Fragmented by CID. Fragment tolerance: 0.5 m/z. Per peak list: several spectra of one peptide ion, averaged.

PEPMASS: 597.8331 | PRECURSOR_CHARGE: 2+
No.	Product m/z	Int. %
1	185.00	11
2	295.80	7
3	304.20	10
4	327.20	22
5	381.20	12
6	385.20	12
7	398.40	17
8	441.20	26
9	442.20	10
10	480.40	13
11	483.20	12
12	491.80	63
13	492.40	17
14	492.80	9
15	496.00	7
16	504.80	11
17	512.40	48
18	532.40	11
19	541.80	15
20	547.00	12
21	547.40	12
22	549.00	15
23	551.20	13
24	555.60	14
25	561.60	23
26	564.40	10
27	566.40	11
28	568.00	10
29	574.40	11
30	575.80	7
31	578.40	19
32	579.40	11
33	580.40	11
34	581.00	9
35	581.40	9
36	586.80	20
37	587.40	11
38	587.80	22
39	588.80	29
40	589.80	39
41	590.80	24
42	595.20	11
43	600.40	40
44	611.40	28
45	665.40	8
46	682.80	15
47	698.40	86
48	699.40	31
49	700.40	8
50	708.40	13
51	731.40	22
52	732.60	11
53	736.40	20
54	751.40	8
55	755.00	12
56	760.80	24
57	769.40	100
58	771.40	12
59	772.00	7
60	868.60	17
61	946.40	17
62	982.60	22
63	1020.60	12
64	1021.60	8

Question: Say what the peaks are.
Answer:
304.20 y2
327.20 b3
398.40 a4
441.20 y3
442.20 y3 iso1
480.40 b5-NH3
491.80 y9^2
512.40 y4
566.40 b6-H2O
588.80 p-H2O^2
589.80 p-NH3^2
611.40 y5
665.40 b7-H2O
698.40 y6
699.40 y6 iso1
736.40 b8-H2O
751.40 y7-H2O
769.40 y7
868.60 y8
982.60 y9
1020.60 b10
1021.60 b10 iso1

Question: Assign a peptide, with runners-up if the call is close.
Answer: IVNVASVAHER (confidence 0.99)

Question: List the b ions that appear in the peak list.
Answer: b3 and b10.

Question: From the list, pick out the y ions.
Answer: y2, y3, y4, y5, y6, y7, y8 and y9.

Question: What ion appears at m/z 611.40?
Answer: m/z 611.40 is y5: the last 5 residues (VAHER), charge 1+.

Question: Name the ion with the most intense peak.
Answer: The ion y7 gives the peak at m/z 769.40; it corresponds to the last 7 residues (ASVAHER), charge 1+.